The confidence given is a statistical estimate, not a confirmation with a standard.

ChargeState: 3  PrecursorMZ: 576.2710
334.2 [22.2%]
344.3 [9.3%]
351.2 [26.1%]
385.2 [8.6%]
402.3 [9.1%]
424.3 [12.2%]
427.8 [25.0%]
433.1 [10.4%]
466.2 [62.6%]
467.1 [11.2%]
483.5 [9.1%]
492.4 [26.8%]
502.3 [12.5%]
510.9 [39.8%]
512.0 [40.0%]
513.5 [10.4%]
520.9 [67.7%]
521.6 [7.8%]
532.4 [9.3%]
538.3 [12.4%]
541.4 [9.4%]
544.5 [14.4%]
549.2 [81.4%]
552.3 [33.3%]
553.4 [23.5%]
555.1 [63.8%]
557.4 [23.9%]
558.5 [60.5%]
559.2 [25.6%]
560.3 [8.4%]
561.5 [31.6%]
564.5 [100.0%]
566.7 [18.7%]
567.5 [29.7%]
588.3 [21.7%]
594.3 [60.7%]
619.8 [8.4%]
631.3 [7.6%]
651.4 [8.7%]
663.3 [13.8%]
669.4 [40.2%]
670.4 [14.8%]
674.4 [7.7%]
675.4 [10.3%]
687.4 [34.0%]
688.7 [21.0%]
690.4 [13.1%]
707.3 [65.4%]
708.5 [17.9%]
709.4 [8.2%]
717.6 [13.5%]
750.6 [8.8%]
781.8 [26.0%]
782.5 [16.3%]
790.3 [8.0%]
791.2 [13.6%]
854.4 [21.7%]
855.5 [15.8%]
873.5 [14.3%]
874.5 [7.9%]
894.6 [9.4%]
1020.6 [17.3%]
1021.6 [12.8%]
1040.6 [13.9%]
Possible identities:
#1 QSVSSVVGEM(+15.99)LQDGM(+15.99)K (confidence 99%)
PTMs: oxidation on M10 and oxidation on M15; Calculated monoisotopic mass: 1725.7913 Da; Bond coverage: 11 of 15; Measured neutral mass: 1725.791 Da; Order not fixed by the main ion series: Q1-S4, M15-K16
Matched peaks:
y(3): 351.2
y(4): 466.2
y(5): 594.3
y(6): 707.3
y(7): 854.4
y(7)^2: 427.8
y(8)^2: 492.4
y(9): 1040.6
y(9)^2: 520.9
y(11)^2: 619.8
y(12)^2: 663.3
b(4): 402.3
b(6): 588.3
b(7): 687.4
b(9): 873.5
b(10): 1020.6
b(10)^2: 510.9
b(11)^2: 567.5
b(12)^2: 631.3
b(14)^2: 717.6
y(3)-17: 334.2
y(6)-17: 690.4
b(4)-17: 385.2
b(7)-18: 669.4
b(11)-18^2: 558.5
y(4) isotope: 467.1
b(9) isotope: 874.5
b(10) isotope: 1021.6

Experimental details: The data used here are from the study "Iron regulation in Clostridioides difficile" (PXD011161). Biological source: Clostridioides difficile 050-P50-2011. Recorded for this sample: material: cells (cytoplasmic proteome); genotype: wild type; treatment: high iron; dose: 15 µM iron; time: exponential growth phase; medium: Clostridium difficile minimal medium (CDMM). Digestion of the proteins employed trypsin. MS2 spectra: CID, acquired on LTQ Orbitrap Elite. Expect fragment mass errors of up to 0.5 m/z.